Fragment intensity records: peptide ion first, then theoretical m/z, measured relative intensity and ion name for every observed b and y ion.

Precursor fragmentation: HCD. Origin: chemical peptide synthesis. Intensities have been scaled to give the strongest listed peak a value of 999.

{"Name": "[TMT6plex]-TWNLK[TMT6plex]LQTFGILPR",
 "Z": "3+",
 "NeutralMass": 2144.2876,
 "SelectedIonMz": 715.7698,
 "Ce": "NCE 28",
 "mzs": [551.345, 607.887, 671.916, 701.443],
 "intensities": [999, 999, 999, 999],
 "ann": ["b(5)++", "b(6)++", "b(7)++", "y(10)++"]}

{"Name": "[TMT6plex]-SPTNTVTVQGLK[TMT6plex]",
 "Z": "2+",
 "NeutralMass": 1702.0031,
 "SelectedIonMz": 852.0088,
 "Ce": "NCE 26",
 "mzs": [317.202, 1386.815, 376.276, 874.556, 546.381, 674.440, 693.911, 829.462, 1029.578, 1157.636, 730.393, 773.508, 930.509, 973.624, 1327.742, 629.346, 1074.672, 489.360, 515.303, 1188.715, 1214.658],
 "intensities": [999, 619, 549, 529, 490, 480, 360, 340, 280, 240, 210, 200, 190, 180, 180, 160, 100, 90, 80, 70, 70],
 "ann": ["b(1)", "y(11)", "y(1)", "y(6)", "y(3)", "y(4)", "y(11)++", "b(6)", "b(8)", "b(9)", "b(5)", "y(5)", "b(7)", "y(7)", "b(11)", "b(4)", "y(8)", "y(2)", "b(3)", "y(9)", "b(10)"]}

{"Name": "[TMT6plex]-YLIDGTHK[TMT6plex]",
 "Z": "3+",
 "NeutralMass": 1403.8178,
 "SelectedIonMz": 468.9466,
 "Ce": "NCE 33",
 "mzs": [257.171, 376.276, 336.206, 734.429, 506.318, 513.335, 791.450, 892.498, 619.402, 393.719, 393.234, 307.695, 786.431, 671.404],
 "intensities": [999, 649, 559, 509, 390, 390, 220, 210, 200, 180, 160, 110, 100, 40],
 "ann": ["y(2)++", "y(1)", "y(4)++", "b(4)", "b(2)", "y(2)", "b(5)", "b(6)", "b(3)", "y(5)++", "b(1)", "y(3)++", "y(5)", "y(4)"]}

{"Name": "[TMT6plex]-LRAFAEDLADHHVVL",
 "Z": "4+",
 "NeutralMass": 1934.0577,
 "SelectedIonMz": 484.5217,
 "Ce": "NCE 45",
 "mzs": [516.787, 666.361, 1331.716, 1032.568, 459.274, 573.329, 132.102, 608.848, 394.753, 734.891, 231.170, 250.181, 343.254, 1216.689, 359.234, 490.263, 917.541, 499.355, 788.498, 1145.652],
 "intensities": [999, 769, 260, 210, 170, 170, 150, 120, 60, 60, 50, 40, 40, 40, 30, 30, 30, 20, 20, 20],
 "ann": ["b(7)++", "b(10)++", "b(10)", "b(7)", "b(6)++", "b(8)++", "y(1)", "b(9)++", "b(5)++", "b(11)++", "y(2)", "b(2)++", "b(1)", "b(9)", "b(4)++", "b(11)+++", "b(6)", "b(2)", "b(5)", "b(8)"]}

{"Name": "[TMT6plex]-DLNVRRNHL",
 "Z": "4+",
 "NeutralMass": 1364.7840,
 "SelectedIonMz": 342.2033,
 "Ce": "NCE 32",
 "mzs": [345.197, 549.323, 328.536, 366.551, 454.762, 458.281, 132.102, 572.324, 412.237, 397.741, 341.205, 492.301, 511.304, 269.161, 414.250, 539.305, 671.393],
 "intensities": [999, 270, 180, 180, 170, 160, 120, 100, 90, 70, 50, 50, 50, 30, 20, 20, 10],
 "ann": ["b(1)", "b(7)++", "b(6)+++", "b(7)+++", "y(7)++", "b(2)", "y(1)", "b(3)", "b(8)+++", "y(6)++", "y(8)+++", "b(6)++", "y(8)++", "y(2)", "b(5)++", "y(4)", "b(4)"]}

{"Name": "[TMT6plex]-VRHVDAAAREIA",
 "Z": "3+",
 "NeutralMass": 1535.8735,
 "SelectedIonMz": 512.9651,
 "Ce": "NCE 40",
 "mzs": [418.751, 701.394, 816.421, 489.788, 525.306, 454.269, 630.357, 311.703, 485.340, 915.489, 329.239, 1052.548, 243.174, 361.237, 559.320],
 "intensities": [999, 979, 629, 480, 430, 400, 300, 230, 200, 170, 120, 120, 100, 90, 90],
 "ann": ["b(5)++", "y(7)", "y(8)", "b(7)++", "b(8)++", "b(6)++", "y(6)", "b(3)++", "b(2)", "y(9)", "b(1)", "y(10)", "b(2)++", "b(4)++", "y(5)"]}

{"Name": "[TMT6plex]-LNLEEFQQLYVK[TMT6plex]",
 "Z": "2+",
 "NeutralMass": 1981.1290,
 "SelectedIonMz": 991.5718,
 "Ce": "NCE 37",
 "mzs": [376.276, 828.466, 457.297, 638.407, 699.424, 475.344, 343.254, 1231.652, 1103.593, 975.535, 570.381, 751.492, 1344.736, 879.550, 1007.609, 1154.677, 1507.799, 1283.720, 1412.762, 1606.868, 1639.889, 1525.846],
 "intensities": [999, 719, 619, 599, 559, 500, 460, 380, 350, 320, 300, 300, 230, 200, 140, 140, 130, 100, 90, 70, 60, 50],
 "ann": ["y(1)", "b(5)", "b(2)", "y(3)", "b(4)", "y(2)", "b(1)", "b(8)", "b(7)", "b(6)", "b(3)", "y(4)", "b(9)", "y(5)", "y(6)", "y(7)", "b(10)", "y(8)", "y(9)", "b(11)", "y(11)", "y(10)"]}

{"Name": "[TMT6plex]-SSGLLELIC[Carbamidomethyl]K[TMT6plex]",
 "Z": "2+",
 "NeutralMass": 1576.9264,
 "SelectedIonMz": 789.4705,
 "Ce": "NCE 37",
 "mzs": [816.466, 536.306, 929.551, 574.340, 687.424, 762.474, 376.276, 649.390, 461.256, 1042.635, 891.517, 317.202, 1004.601, 404.234, 1174.707, 1261.739, 1202.665, 1117.685],
 "intensities": [999, 779, 629, 599, 430, 390, 380, 380, 330, 310, 300, 280, 210, 170, 120, 110, 70, 50],
 "ann": ["b(6)", "y(2)", "b(7)", "b(4)", "b(5)", "y(4)", "y(1)", "y(3)", "b(3)", "b(8)", "y(5)", "b(1)", "y(6)", "b(2)", "y(8)", "y(9)", "b(9)", "y(7)"]}

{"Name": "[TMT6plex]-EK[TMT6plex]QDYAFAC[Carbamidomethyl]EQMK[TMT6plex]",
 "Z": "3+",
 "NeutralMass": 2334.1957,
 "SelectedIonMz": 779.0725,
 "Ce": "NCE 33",
 "mzs": [480.282, 597.332, 670.866, 561.813, 706.385, 924.448, 376.276, 995.485, 507.316, 635.375, 764.417, 914.951, 850.921, 1142.554, 1376.654, 786.400, 959.556, 1193.657, 1213.591, 1340.725, 359.213, 1411.762, 1122.620],
 "intensities": [999, 672, 509, 381, 345, 291, 272, 254, 236, 236, 182, 164, 145, 145, 127, 109, 91, 73, 73, 73, 36, 36, 18],
 "ann": ["b(4)++", "b(6)++", "b(7)++", "b(5)++", "b(8)++", "y(5)", "y(1)", "y(6)", "y(2)", "y(3)", "y(4)", "b(11)++", "b(10)++", "y(7)", "y(9)", "b(9)++", "b(4)", "b(6)", "y(8)", "b(7)", "b(1)", "b(8)", "b(5)"]}

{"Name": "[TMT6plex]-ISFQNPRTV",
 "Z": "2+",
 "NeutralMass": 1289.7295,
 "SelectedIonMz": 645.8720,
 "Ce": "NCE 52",
 "mzs": [430.286, 343.254, 577.355, 472.288, 219.134, 705.413, 118.086, 375.235, 819.456, 586.331, 948.490, 431.233, 714.389, 861.458, 916.509],
 "intensities": [999, 741, 270, 191, 157, 157, 56, 56, 56, 34, 22, 11, 11, 11, 11],
 "ann": ["b(2)", "b(1)", "b(3)", "y(4)", "y(2)", "b(4)", "y(1)", "y(3)", "b(5)", "y(5)", "y(8)", "y(7)++", "y(6)", "y(7)", "b(6)"]}

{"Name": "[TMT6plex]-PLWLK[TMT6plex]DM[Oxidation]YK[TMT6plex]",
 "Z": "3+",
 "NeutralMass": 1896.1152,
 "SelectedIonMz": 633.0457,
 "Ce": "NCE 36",
 "mzs": [606.381, 376.276, 440.307, 626.386, 539.339, 548.868, 729.415, 739.470, 1521.854, 686.374, 579.833, 636.375, 801.401, 785.957, 1211.755],
 "intensities": [999, 420, 270, 220, 170, 170, 140, 120, 120, 110, 90, 50, 50, 40, 30],
 "ann": ["b(6)++", "y(1)", "b(2)", "b(3)", "y(2)", "b(5)++", "y(7)++", "b(4)", "b(8)", "y(3)", "y(5)++", "y(6)++", "y(4)", "y(8)++", "b(6)"]}

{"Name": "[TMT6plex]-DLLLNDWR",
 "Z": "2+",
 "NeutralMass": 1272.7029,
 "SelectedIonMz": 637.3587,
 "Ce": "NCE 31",
 "mzs": [361.198, 913.519, 571.365, 345.197, 684.449, 175.119, 458.281, 929.520, 798.492, 703.352, 816.436, 1099.599],
 "intensities": [999, 709, 110, 80, 80, 70, 70, 50, 40, 20, 20, 20],
 "ann": ["y(2)", "b(6)", "b(3)", "b(1)", "b(4)", "y(1)", "b(2)", "y(7)", "b(5)", "y(5)", "y(6)", "b(7)"]}

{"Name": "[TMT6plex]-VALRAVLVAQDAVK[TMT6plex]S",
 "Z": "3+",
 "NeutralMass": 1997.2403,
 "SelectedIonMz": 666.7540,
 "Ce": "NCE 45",
 "mzs": [683.424, 463.308, 633.413, 335.234, 400.276, 562.376, 329.239, 476.829, 513.360, 526.363, 748.440, 420.287, 718.943, 1365.842, 947.536, 561.882, 952.651, 1051.719, 625.911, 370.753, 876.499, 839.566, 669.461, 740.498, 1046.604],
 "intensities": [999, 719, 490, 310, 310, 300, 290, 290, 260, 260, 230, 220, 200, 180, 160, 150, 100, 100, 90, 80, 80, 70, 60, 60, 60],
 "ann": ["b(11)++", "y(2)", "y(4)", "b(4)++", "b(2)", "y(3)", "b(1)", "b(7)++", "b(3)", "b(8)++", "y(5)", "b(6)++", "b(12)++", "b(11)", "y(7)", "b(9)++", "b(7)", "b(8)", "b(10)++", "b(5)++", "y(6)", "b(6)", "b(4)", "b(5)", "y(8)"]}

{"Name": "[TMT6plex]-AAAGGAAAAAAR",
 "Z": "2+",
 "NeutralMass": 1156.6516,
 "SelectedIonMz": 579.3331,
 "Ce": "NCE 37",
 "mzs": [175.119, 857.459, 699.399, 770.436, 786.422, 628.362, 715.385, 301.207, 841.473, 372.244, 912.510, 443.282, 557.324, 530.305],
 "intensities": [999, 559, 410, 390, 330, 300, 300, 280, 260, 200, 190, 140, 110, 100],
 "ann": ["y(1)", "y(11)", "b(7)", "b(8)", "y(10)", "b(6)", "y(9)", "b(1)", "b(9)", "b(2)", "b(10)", "b(3)", "b(5)", "y(6)"]}